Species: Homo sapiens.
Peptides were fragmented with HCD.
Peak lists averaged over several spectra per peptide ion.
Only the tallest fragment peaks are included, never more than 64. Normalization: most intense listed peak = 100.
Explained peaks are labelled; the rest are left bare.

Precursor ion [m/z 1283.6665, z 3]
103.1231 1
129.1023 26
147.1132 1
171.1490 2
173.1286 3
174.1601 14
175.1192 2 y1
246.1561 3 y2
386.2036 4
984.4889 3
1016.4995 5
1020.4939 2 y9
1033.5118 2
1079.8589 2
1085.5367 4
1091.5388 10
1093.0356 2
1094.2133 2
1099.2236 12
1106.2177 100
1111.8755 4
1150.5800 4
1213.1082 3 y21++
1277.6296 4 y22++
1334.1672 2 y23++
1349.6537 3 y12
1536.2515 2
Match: ELRRTVNALEIELQAQHNLRDSLENTLTESEAR
Assignment confidence: 0.60
Alternative assignments: none in contention